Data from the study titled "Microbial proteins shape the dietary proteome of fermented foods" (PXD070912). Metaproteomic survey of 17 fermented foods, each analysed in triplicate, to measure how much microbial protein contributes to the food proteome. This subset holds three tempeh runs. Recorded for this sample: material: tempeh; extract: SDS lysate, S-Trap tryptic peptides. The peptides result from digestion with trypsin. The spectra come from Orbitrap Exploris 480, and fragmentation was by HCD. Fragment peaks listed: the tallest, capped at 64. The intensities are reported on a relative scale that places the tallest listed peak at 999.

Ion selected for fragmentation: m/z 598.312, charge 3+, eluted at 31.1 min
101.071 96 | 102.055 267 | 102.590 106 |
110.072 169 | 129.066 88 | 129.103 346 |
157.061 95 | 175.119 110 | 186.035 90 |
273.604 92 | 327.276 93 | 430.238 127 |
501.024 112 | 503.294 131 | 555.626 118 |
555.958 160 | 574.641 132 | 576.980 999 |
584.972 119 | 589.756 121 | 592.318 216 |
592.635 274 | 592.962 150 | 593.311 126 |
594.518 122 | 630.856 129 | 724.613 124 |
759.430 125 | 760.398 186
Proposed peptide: AGM[Oxidation]EKTKATVQEKAER (high, 90%)
PTMs: oxidation on M3
Calculated mass: 1791.9149 Da
Bond coverage: 7 of 15
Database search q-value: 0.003
Measured neutral mass: 1791.914 Da
Peak labels: 101.07: a(2), 102.06: E immonium, 129.07: b(2), 175.12: y(1), 430.24: y(7)²⁺, 503.29: y(4), 555.63: y(14)³⁺, 555.96: y(14)³⁺ isotope, 576.98: prec-CH4SO³⁺, 592.32: prec-H2O³⁺, 592.64: prec-NH3³⁺, 630.86: y(11)²⁺, 759.43: y(13)²⁺, 760.40: y(6)